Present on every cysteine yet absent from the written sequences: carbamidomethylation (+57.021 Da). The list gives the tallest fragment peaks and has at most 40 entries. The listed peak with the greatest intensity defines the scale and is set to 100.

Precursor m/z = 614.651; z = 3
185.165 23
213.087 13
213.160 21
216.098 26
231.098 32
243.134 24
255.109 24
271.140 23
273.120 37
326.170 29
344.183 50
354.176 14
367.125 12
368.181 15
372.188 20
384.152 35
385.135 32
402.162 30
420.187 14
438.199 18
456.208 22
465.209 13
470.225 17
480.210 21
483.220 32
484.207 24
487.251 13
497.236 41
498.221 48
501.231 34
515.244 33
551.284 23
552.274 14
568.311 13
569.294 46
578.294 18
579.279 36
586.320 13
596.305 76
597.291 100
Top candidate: LSLSTFANFSAQETLGR
Certainty: toss-up
Observed mass: 1840.931 Da
Matched peaks: 597.291 -> y11++

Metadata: In terms of species, the sample is from Flavobacterium johnsoniae. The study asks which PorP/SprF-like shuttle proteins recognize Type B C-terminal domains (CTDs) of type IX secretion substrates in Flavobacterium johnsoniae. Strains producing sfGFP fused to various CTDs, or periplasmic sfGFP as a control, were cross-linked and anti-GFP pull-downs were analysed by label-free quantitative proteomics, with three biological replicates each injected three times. Protease: trypsin. Acquired on Q Exactive Plus. These are deconvoluted peaks, so an ion of higher charge, the precursor included, can appear at its 1+ m/z.